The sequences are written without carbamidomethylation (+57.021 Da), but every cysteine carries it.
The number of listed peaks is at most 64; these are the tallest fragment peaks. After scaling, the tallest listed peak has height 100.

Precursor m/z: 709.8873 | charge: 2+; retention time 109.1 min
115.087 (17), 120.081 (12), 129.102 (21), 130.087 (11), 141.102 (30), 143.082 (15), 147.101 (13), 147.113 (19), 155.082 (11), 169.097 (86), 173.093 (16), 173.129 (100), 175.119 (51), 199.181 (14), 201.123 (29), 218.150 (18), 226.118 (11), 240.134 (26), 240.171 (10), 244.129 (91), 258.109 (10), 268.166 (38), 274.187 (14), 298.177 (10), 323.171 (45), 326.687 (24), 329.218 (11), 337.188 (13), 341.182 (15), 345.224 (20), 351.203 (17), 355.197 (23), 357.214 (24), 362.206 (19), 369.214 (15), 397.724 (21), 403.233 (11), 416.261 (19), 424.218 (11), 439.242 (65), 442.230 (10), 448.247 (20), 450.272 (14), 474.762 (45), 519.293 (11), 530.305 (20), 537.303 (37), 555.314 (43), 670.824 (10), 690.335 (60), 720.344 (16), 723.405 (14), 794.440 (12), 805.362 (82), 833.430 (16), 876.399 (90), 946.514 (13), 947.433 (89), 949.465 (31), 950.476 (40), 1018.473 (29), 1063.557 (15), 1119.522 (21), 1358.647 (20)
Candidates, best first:
1. SGVLIGNFVENAAK (0.90)
Precursor mass error: +2.5 ppm
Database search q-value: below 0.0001
Species: Chlamydomonas reinhardtii
Stretches of unproven order: S1-V3, I5-E10, N11-A12
Fragment assignments:
120.08	immonium F
129.10	y1-H2O
130.09	y1-NH3
147.11	y1
201.12	y2-NH3
218.15	y2
226.12	b3-H2O
244.13	b3
329.22	a4
357.21	b4
403.23	y4

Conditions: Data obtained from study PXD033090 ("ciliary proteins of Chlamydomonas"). Sample organism: Chlamydomonas reinhardtii. Cilia isolated by pH shock deciliation and sucrose gradient; RIPA lysis, acetone precipitation, reduction/alkylation, trypsin digestion in SDC; nano-LC C18 (EASY-nLC1200) on Q Exactive HF-X, DDA top 20 HCD; label-free quantification. Sample details: strain: 21gr (CC-1690, mt+); genotype: wild type; material: cilia. Digest: trypsin. Fragment ions were generated by HCD.